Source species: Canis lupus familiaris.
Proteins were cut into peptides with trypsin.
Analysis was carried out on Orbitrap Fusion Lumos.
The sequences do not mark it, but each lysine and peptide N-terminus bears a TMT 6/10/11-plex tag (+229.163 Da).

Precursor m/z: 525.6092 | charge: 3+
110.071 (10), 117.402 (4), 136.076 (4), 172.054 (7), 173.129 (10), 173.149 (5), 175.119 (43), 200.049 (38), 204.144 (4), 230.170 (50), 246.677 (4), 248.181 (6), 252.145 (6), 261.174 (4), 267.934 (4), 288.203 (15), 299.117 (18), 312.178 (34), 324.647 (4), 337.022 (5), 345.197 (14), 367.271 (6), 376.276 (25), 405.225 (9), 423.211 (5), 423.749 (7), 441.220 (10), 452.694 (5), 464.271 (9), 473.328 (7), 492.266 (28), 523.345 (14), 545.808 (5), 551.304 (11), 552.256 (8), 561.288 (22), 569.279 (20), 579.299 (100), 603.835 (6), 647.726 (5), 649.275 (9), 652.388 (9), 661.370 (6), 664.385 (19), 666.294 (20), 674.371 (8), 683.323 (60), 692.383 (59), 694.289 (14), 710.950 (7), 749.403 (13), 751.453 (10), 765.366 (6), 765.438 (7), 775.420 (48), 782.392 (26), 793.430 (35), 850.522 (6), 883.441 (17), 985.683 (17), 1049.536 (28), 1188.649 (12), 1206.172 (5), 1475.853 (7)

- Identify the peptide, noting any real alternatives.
  DFSLTVNQEHR [0.99]

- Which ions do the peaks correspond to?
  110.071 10 imm(H)
117.402 4 none
136.076 4 none
172.054 7 none
173.129 10 none
173.149 5 none
175.119 43 y1
200.049 38 none
204.144 4 none
230.170 50 whole tag
246.677 4 none
248.181 6 none
252.145 6 none
261.174 4 none
267.934 4 none
288.203 15 none
299.117 18 none
312.178 34 y2
324.647 4 none
337.022 5 none
345.197 14 b1
367.271 6 none
376.276 25 none
405.225 9 none
423.211 5 y3-18
423.749 7 none
441.220 10 y3
452.694 5 none
464.271 9 a2
473.328 7 none
492.266 28 b2
523.345 14 none
545.808 5 none
551.304 11 a3
552.256 8 y4-17
561.288 22 b3-18
569.279 20 y4
579.299 100 b3
603.835 6 none
647.726 5 none
649.275 9 none
652.388 9 none
661.370 6 none
664.385 19 a4
666.294 20 y5-17
674.371 8 b4-18
683.323 60 y5
692.383 59 b4
694.289 14 none
710.950 7 none
749.403 13 none
751.453 10 none
765.366 6 y6-17
765.438 7 a5
775.420 48 b5-18
782.392 26 y6
793.430 35 b5
850.522 6 none
883.441 17 y7
985.683 17 none
1049.536 28 none
1188.649 12 none
1206.172 5 none
1475.853 7 none

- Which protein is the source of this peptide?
  RING-type E3 ubiquitin transferase (RNF213, A0A8C0PZK5), residues 4032 to 4042 (other genes whose proteins hold it: 2).

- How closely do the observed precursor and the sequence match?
  The computed m/z is 525.6090; the error is therefore +0.4 ppm.

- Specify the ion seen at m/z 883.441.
  m/z 883.441 is assigned as y7, that is, the last 7 residues (TVNQEHR), charge 1+.

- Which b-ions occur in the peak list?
  b1, b2, b3, b4 and b5.